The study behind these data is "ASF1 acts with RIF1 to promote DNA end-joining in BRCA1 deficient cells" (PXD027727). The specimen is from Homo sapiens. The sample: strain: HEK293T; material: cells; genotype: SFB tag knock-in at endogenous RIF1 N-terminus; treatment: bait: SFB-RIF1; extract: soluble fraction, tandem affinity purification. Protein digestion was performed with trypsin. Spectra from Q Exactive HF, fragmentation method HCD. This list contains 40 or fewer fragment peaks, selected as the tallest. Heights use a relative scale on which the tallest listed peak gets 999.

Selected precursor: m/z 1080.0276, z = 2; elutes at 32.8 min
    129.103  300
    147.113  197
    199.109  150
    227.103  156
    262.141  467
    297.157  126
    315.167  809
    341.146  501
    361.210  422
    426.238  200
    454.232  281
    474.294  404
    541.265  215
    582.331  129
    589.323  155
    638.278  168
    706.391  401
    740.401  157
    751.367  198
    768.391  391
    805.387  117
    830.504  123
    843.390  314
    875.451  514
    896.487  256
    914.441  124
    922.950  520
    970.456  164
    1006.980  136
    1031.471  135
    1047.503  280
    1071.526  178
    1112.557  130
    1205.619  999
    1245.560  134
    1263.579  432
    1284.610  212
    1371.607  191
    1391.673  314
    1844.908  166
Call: KADPENIKSEGDGTQDIVDK (99%)
Modifications: none
Molecular formula: C89H147N25O37
Theoretical neutral mass: 2158.0390 Da
Cleavages seen: 11 of 19
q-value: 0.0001
Taxon: Homo sapiens
Neutral mass: 2158.041 Da
Stretches of unproven order: K1-D3, P4-E5, N6-I7, S9-E10, G11-D12, G13-Q15
Fragment assignments: 147.113 is y1+ | 262.141 is y2+ | 361.210 is y3+ | 474.294 is y4+ | 589.323 is y5+ | 875.451 is y8+ | 1047.503 is y10+ | 1263.579 is y12+ | 1391.673 is y13+ | 1844.908 is y17+ | 922.950 is y17++ | 315.167 is b3+ | 541.265 is b5+ | 768.391 is b7+ | 896.487 is b8+ | 1112.557 is b10+ | 1284.610 is b12+ | 843.390 is b16++ | 1006.980 is b19++ | 129.103 is y1-H2O+ | 1245.560 is y12-H2O+ | 914.441 is y17-NH3++ | 297.157 is b3-H2O+ | 638.278 is b6-NH3+ | 751.367 is b7-NH3+ | 740.401 is a7+ | 1071.526 is precursor-NH3++ | 199.109 is internal PE-CO | 227.103 is internal PE | 341.146 is internal PEN | 454.232 is internal PENI | 582.331 is internal PENIK